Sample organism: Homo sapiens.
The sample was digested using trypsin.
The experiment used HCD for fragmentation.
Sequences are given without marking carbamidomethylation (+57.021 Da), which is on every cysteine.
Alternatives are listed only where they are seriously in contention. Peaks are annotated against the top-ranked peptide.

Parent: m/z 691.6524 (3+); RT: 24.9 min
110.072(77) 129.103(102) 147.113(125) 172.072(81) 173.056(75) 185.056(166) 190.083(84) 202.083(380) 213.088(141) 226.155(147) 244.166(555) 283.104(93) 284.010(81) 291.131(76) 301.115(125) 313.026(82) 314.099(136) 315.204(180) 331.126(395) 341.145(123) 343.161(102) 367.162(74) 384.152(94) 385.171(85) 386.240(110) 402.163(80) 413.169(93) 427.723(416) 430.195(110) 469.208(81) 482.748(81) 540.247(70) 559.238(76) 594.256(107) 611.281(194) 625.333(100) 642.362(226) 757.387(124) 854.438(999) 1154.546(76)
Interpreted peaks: 147.113 = y1; 244.166 = y2; 315.204 = y3; 386.240 = y4; 642.362 = y6; 757.387 = y7; 854.438 = y8; 427.723 = y8^2; 1154.546 = y11; 202.083 = b2; 331.126 = b3; 430.195 = b4; 559.238 = b5; 129.103 = y1-H2O; 226.155 = y2-H2O; 625.333 = y6-NH3; 482.748 = y9-H2O^2; 185.056 = b2-NH3; 314.099 = b3-NH3; 413.169 = b4-NH3; 173.056 = int(N[Deamidated]G); 213.088 = int(PD); 301.115 = int(N[Deamidated]GQ); 341.145 = int(QPD); 343.161 = int(NEV); 402.163 = int(TN[Deamidated]GQ); 469.208 = int(QPDQ); 611.281 = int(PDQQAA)
Peptide call: SNEVETSATN[Deamidated]GQPDQQAAPK
Reliability: good
Alternative assignments: SNEVETSATNGQ[Deamidated]PDQQAAPK - speculative
Localization is not certain.
Modified residues: deamidation on N10 | Molecular formula: C83H133N25O37 | Intensity explained: 85% | Cleavages seen: 12 of 19 | Protein match: Disabled homolog 2 (DAB2, P98082) | Protein's organism: Homo sapiens | Measured neutral mass: 2071.935 Da